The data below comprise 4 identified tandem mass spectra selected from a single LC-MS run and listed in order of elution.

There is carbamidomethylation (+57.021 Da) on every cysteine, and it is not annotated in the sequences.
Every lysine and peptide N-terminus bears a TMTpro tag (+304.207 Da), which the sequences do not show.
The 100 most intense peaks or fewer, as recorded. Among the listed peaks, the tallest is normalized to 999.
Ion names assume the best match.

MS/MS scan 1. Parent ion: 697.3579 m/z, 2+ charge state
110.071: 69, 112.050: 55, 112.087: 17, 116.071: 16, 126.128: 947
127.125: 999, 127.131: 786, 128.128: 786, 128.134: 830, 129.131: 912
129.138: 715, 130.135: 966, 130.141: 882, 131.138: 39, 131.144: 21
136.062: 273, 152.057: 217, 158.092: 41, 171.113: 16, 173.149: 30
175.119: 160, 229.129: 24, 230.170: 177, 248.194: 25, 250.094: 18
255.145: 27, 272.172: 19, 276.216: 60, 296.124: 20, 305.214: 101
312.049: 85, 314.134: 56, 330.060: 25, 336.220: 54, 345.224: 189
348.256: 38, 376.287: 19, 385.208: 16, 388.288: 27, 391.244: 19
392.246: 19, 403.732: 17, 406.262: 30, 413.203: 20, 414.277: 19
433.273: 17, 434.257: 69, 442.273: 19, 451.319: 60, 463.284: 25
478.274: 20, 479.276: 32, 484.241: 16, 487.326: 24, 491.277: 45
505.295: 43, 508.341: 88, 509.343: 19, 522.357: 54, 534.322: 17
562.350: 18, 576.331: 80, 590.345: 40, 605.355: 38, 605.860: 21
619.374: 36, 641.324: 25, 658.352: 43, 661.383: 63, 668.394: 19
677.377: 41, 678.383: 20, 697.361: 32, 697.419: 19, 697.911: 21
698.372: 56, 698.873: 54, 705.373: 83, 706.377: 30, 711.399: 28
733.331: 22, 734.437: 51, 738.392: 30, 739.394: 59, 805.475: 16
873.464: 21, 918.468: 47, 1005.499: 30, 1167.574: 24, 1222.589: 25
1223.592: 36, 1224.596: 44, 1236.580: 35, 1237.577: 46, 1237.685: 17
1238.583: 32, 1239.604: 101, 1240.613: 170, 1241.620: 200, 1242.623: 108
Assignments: [(175.119, "y1 +R"), (272.172, "y2 +P"), (733.331, "y6"), (433.273, "b1 +Q"), (661.383, "b3 +LD"), (158.092, "y1-NH3"), (255.145, "y2-NH3"), (697.361, "precursor^2"), (112.087, "imm R-NH3"), (305.214, "intact tag"), (126.128, "tag reporter"), (127.125, "tag reporter"), (127.131, "tag reporter"), (128.128, "tag reporter"), (128.134, "tag reporter"), (129.131, "tag reporter"), (129.138, "tag reporter"), (130.135, "tag reporter"), (130.141, "tag reporter"), (131.138, "tag reporter"), (131.144, "tag reporter")]
Rank 1: QLDEMNSPR
Confidence: probable
Likely interfering peptide: GEVAPDAK (2+), giving y1 451.319, b2 491.277, y2 522.357, b3 590.345, y4 734.437, y5 805.475, b6 873.464

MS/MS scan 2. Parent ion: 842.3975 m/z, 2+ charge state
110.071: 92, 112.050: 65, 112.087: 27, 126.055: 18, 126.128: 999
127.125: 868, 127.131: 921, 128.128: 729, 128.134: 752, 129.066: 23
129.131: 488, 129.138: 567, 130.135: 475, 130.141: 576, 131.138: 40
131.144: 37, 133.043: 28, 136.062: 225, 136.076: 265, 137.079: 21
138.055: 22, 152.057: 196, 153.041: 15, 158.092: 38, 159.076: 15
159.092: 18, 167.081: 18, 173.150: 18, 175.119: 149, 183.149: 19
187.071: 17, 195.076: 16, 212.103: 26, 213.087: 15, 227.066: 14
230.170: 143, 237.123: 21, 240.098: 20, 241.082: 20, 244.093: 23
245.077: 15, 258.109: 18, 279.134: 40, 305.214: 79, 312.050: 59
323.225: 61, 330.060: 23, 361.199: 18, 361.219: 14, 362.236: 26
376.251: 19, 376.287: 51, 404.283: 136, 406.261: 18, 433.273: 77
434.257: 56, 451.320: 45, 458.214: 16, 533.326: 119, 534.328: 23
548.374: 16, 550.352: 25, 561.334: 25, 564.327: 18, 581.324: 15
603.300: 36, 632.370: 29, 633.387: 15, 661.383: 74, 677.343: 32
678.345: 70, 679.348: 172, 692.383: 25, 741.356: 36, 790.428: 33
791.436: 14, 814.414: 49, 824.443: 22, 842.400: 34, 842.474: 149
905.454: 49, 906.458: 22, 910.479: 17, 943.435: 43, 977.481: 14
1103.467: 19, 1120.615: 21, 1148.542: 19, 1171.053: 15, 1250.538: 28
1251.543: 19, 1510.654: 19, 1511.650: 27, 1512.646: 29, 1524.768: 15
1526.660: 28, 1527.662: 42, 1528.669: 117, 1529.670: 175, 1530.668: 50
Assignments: [(175.119, "y1 +R"), (361.199, "y2 +W"), (603.300, "y4 +QN"), (943.435, "y7 +PNE"), (1103.467, "y8 +C"), (1250.538, "y9 +F"), (434.257, "b1 +E"), (581.324, "b2 +F"), (741.356, "b3 +C"), (158.092, "y1-NH3"), (458.214, "y3-NH3"), (406.261, "a1"), (842.400, "precursor^2"), (112.087, "imm R-NH3"), (133.043, "imm C(cam)"), (159.092, "imm W"), (305.214, "intact tag"), (126.128, "tag reporter"), (127.125, "tag reporter"), (127.131, "tag reporter"), (128.128, "tag reporter"), (128.134, "tag reporter"), (129.131, "tag reporter"), (129.138, "tag reporter"), (130.135, "tag reporter"), (130.141, "tag reporter"), (131.138, "tag reporter"), (131.144, "tag reporter"), (1251.543, "y9 M+1")]
Rank 1: EFCPNEQNWR
Confidence: probable

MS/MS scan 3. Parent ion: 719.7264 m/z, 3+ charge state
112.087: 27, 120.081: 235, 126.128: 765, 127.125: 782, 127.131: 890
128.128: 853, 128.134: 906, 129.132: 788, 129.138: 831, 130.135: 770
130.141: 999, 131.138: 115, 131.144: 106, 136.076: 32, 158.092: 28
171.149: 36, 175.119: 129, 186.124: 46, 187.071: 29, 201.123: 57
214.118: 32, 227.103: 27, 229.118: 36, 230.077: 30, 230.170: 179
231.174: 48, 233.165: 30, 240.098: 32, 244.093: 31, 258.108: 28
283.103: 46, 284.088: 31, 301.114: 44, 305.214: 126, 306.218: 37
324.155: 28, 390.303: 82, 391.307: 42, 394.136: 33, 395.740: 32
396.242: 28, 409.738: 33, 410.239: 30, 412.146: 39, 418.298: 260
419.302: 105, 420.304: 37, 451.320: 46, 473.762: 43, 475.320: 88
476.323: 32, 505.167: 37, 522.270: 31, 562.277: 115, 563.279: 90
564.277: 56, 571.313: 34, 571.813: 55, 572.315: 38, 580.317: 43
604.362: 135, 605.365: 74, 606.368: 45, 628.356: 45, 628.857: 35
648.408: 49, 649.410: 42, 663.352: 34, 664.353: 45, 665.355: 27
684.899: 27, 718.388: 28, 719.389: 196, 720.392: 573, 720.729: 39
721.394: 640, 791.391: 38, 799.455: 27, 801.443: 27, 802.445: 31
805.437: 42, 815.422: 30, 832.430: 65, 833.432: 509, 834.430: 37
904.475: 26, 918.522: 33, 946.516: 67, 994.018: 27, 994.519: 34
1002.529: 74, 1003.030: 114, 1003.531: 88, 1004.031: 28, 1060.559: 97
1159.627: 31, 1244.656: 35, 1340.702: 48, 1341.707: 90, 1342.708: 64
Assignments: [(175.119, "y1 +R"), (562.277, "y5"), (409.738, "b4^2"), (571.313, "b7^2 +PPE"), (158.092, "y1-NH3"), (801.443, "b4-NH3"), (112.087, "imm R-NH3"), (305.214, "intact tag"), (126.128, "tag reporter"), (127.125, "tag reporter"), (127.131, "tag reporter"), (128.128, "tag reporter"), (128.134, "tag reporter"), (129.132, "tag reporter"), (129.138, "tag reporter"), (130.135, "tag reporter"), (130.141, "tag reporter"), (131.138, "tag reporter"), (131.144, "tag reporter"), (306.218, "intact tag M+1"), (410.239, "b4^2 M+1")]
Rank 1: DRLEPPELILDANMAR
Confidence: probable

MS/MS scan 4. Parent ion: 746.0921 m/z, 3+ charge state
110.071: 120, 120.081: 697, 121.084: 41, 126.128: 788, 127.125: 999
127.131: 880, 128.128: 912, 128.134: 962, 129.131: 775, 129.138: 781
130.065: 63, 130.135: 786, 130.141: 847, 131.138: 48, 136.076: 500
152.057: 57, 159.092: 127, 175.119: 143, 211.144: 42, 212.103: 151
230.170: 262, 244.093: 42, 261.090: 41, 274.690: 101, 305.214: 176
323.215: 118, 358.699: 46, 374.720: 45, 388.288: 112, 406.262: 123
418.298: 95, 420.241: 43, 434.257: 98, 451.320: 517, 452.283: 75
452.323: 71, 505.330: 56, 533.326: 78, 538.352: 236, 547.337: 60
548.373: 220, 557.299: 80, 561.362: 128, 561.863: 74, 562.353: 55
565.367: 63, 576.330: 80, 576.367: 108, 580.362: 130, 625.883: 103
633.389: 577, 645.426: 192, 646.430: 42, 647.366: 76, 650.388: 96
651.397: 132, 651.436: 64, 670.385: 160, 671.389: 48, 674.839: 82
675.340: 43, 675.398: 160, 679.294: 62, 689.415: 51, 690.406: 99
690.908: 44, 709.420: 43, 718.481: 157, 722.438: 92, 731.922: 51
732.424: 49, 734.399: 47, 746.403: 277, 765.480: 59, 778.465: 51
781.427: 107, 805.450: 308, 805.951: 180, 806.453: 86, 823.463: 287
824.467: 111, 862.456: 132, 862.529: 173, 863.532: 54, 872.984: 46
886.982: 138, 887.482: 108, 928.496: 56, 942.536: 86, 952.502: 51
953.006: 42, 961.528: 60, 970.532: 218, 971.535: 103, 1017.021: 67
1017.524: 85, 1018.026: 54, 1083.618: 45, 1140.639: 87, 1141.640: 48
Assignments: [(451.320, "y1 +K"), (538.352, "y2 +S"), (651.436, "y3 +L"), (765.480, "y4 +N"), (862.529, "y5 +P"), (452.283, "b1 +F"), (565.367, "b2 +L"), (709.420, "b4 +GS"), (823.463, "b6 +GG"), (970.532, "b7 +F"), (1083.618, "b8 +I"), (1140.639, "b9 +G"), (805.450, "b6-H2O"), (942.536, "a7"), (120.081, "imm F"), (136.076, "imm Y"), (305.214, "intact tag"), (126.128, "tag reporter"), (127.125, "tag reporter"), (127.131, "tag reporter"), (128.128, "tag reporter"), (128.134, "tag reporter"), (129.131, "tag reporter"), (129.138, "tag reporter"), (130.135, "tag reporter"), (130.141, "tag reporter"), (131.138, "tag reporter"), (121.084, "imm F M+1"), (452.323, "y1 M+1"), (806.453, "b6-H2O M+1"), (824.467, "b6 M+1"), (863.532, "y5 M+1"), (971.535, "b7 M+1"), (1141.640, "b9 M+1")]
Rank 1: FLGSGGFIGYAPNLSK
Confidence: secure

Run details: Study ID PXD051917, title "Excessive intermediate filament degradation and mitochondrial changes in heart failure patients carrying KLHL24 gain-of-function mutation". Source species: Homo sapiens. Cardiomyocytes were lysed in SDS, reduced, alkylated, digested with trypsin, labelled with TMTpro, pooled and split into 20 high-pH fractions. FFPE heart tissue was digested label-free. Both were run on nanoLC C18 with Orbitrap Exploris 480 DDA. Digestion enzyme: trypsin. MS instrument: Orbitrap Exploris 480 | fragmentation: HCD.